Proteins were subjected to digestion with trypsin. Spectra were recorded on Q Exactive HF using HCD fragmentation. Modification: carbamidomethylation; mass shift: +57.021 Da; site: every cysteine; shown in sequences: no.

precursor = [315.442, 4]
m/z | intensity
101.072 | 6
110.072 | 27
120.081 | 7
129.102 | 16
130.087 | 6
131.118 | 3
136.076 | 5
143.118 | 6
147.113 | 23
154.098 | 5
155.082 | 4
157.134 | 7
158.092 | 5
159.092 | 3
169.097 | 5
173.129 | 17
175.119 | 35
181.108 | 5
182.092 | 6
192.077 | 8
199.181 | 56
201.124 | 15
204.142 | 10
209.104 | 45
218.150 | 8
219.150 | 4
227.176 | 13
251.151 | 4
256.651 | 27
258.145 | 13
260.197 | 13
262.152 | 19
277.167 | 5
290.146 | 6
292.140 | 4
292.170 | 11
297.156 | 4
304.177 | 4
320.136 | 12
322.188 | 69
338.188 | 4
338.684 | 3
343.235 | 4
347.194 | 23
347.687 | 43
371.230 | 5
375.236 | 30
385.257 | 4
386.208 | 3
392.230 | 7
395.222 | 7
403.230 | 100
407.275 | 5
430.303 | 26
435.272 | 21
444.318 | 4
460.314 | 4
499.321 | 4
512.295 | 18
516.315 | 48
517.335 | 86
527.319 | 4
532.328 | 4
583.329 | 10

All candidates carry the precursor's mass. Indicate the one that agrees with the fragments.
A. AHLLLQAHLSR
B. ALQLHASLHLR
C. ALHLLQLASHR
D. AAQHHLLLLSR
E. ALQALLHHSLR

Candidate A, AHLLLQAHLSR.

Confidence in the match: 0.99
Peak labels: 322.188 [b3]; 209.104 [b2]; 347.687 [y6-NH3(2+)]; 175.119 [y1]; 375.236 [y3]; 256.651 [y4(2+)]; 110.072 [imm H]; 347.194 [y6-H2O(2+)]; 435.272 [b4]; 262.152 [y2]; 512.295 [y4]; 292.170 [y5(2+)]; 583.329 [y5]; 101.072 [imm Q]; 407.275 [a4]; 181.108 [a2]; 158.092 [y1-NH3]; 304.177 [b3-H2O]